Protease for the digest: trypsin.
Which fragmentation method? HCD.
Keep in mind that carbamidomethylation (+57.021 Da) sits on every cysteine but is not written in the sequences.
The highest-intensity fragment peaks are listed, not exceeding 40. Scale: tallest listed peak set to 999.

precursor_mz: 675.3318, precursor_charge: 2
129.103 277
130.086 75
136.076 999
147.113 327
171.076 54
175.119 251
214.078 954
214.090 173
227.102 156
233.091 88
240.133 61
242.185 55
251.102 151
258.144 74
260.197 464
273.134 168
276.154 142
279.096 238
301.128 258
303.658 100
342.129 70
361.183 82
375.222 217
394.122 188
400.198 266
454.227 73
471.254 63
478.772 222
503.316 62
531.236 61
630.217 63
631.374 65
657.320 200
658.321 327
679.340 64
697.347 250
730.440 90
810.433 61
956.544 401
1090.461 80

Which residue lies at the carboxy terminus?
K = lysine.

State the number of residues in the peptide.
Its length is 11 residues.

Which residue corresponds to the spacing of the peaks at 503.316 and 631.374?
The gap amounts to 128.058; the matching residue is glutamine (Q) at residue mass 128.059.

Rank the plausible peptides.
YDDPEVQKDIK - almost certain, 99%

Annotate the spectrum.
147.113 y(1)
260.197 y(2)
375.222 y(3)
503.316 y(4)
631.374 y(5)
730.440 y(6)
956.544 y(8)
478.772 y(8)++
279.096 b(2)
394.122 b(3)
1090.461 b(9)
129.103 y(1)-H2O
130.086 y(1)-NH3
242.185 y(2)-H2O
251.102 a(2)
227.102 int PE
342.129 int DPE
454.227 int PEVQ
471.254 int VQKD
697.347 int PEVQKD
136.076 imm(Y)

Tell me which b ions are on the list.
b2, b3 and b9.

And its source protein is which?
Stress-70 protein, mitochondrial (HSPA9, P38646, Homo sapiens), residues 128 to 138.

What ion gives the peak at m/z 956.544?
m/z 956.544 corresponds to y(8), i.e. the last 8 residues (PEVQKDIK), charge 1+.

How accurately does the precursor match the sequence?
Expected m/z 675.3328; deviation -1.5 ppm.